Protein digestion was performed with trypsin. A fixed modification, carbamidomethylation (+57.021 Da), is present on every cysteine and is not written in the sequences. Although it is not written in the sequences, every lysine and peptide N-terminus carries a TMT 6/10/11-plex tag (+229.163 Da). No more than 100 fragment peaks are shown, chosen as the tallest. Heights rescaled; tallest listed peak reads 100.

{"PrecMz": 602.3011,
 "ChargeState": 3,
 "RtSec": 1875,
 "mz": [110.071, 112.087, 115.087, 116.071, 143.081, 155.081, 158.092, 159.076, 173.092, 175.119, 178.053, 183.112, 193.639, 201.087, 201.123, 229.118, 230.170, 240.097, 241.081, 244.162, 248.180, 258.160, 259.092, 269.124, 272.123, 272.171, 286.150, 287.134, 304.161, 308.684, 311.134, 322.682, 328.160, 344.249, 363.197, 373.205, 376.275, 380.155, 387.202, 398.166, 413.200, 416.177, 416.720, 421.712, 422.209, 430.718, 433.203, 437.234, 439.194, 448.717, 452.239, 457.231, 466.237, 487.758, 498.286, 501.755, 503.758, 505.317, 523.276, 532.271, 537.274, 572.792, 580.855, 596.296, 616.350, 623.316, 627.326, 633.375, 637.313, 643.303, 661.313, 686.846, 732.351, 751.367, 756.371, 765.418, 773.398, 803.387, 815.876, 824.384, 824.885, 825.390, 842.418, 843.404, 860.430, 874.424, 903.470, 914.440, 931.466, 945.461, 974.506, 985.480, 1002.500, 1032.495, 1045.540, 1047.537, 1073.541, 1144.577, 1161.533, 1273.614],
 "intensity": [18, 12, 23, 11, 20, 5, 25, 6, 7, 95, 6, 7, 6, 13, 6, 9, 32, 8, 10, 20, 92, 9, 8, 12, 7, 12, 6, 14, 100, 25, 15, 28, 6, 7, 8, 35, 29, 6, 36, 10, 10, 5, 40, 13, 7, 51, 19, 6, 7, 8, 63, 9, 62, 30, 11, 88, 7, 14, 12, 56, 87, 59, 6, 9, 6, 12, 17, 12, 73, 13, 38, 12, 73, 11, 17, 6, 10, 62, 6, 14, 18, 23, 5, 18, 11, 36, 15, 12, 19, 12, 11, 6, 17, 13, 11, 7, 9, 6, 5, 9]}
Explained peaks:
m/z 175.119: y1
m/z 304.161: y2
m/z 433.203: y3
m/z 532.271: y4
m/z 661.313: y5
m/z 732.351: y6
m/z 803.387: y7
m/z 874.424: y8
m/z 945.461: y9
m/z 1032.495: y10
m/z 1161.533: y11
m/z 193.639: b1++
m/z 258.160: b2++
m/z 322.682: b3++
m/z 773.398: b4
m/z 387.202: b4++
m/z 860.430: b5
m/z 430.718: b5++
m/z 931.466: b6
m/z 466.237: b6++
m/z 1002.500: b7
m/z 501.755: b7++
m/z 1073.541: b8
m/z 537.274: b8++
m/z 1144.577: b9
m/z 572.792: b9++
m/z 1273.614: b10
m/z 637.313: b10++
m/z 686.846: b11++
m/z 751.367: b12++
m/z 158.092: y1-NH3
m/z 286.150: y2-H2O
m/z 287.134: y2-NH3
m/z 416.177: y3-NH3
m/z 643.303: y5-H2O
m/z 498.286: b2-NH3
m/z 627.326: b3-NH3
m/z 756.371: b4-NH3
m/z 842.418: b5-H2O
m/z 843.404: b5-NH3
m/z 421.712: b5-H2O++
m/z 422.209: b5-NH3++
m/z 914.440: b6-NH3
m/z 457.231: b6-H2O++
m/z 985.480: b7-NH3
m/z 903.470: a6
m/z 974.506: a7
m/z 1045.540: a8
m/z 596.296: precursor-H2O+++
m/z 115.087: internal-AA-CO
m/z 143.081: internal-AA
m/z 159.076: internal-SA
m/z 173.092: internal-AE-CO
m/z 201.087: internal-AE
m/z 201.123: internal-EV-CO
m/z 229.118: internal-EV
m/z 241.081: internal-EE-H2O
m/z 259.092: internal-EE
m/z 272.123: internal-AAE
m/z 112.087: immonium R-NH3
m/z 230.170: whole tag
Assignment: REEESAAAAEVEER
Estimated confidence: 99%
Chemical formula: C70[13C]4H122N21[15N]O30 | Calculated mass: 1803.8802 Da | Precursor mass error: +0.7 ppm | Bonds covered: 13 of 13 | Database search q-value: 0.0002 | Order not shown by the fragments: none